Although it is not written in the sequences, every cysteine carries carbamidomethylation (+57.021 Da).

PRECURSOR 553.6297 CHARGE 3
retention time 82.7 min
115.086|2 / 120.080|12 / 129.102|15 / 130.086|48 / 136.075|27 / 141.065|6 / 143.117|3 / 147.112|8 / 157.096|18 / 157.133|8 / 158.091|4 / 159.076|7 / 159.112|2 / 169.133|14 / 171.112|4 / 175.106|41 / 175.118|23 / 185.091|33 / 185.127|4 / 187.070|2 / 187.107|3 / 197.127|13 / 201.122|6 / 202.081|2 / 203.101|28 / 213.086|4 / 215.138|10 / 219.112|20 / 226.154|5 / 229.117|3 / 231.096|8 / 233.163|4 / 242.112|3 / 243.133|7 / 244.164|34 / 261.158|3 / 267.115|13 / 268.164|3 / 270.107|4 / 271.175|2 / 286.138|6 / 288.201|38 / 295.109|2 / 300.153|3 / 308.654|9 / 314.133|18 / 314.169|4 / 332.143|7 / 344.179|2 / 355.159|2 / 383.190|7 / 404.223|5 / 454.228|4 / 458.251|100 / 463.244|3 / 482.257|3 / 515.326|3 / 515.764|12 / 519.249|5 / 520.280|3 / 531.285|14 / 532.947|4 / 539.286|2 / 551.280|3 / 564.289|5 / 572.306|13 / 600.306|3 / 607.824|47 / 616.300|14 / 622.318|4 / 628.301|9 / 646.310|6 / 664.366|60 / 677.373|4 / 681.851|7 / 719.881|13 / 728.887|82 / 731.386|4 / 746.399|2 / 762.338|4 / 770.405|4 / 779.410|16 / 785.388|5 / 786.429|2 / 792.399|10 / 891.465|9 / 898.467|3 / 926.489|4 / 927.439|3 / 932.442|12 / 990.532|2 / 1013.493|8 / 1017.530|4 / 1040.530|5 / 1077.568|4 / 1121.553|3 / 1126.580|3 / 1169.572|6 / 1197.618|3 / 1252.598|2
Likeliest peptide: TTELAIDIRDNELR
Chance of being right: 99%
Not ruled out: none
Elemental formula: C69H119N21O26 | Mass error: +2.3 ppm | Explained intensity: 59% | Protein: Scinderin like a (scinla, A0A671V506) | Position in protein: 185-198 | Species: Sparus aurata | Order not fixed by the main ion series: I8-R9, N11-E12
Ions assigned: 458.251: y7 2+; 728.887: y12 2+; 664.366: y11 2+; 607.824: y10 2+; 175.106: a2; 288.201: y2; 185.091: b2-H2O; 203.101: b2; 175.118: y1; 314.133: b3-H2O; 779.410: y13 2+; 531.285: y4; 719.881: y12-H2O 2+; 572.306: y9 2+; 515.764: y8 2+; 215.138: int(EL-CO); 628.301: y5-H2O; 1013.493: y8-NH3; 231.096: int(TE); 157.133: int(LA-CO); 332.143: b3; 243.133: int(EL); 646.310: y5; 201.122: int(ID-CO); 785.388: y6-NH3; 185.127: int(LA); 213.086: int(TE-H2O); 158.091: y1-NH3; 314.169: int(ELA); 770.405: y13-H2O 2+; 898.467: y7-NH3; 1197.618: y10-NH3; 229.117: int(ID); 1126.580: y9-NH3; 300.153: int(AID); 344.179: int(TEL); 271.175: y2-NH3

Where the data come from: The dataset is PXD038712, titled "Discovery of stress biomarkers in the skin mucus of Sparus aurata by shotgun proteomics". Origin (species): Sparus aurata. Sample details: material: skin mucus; treatment: hypoxia. The protease here was trypsin. The instrument was Q Exactive.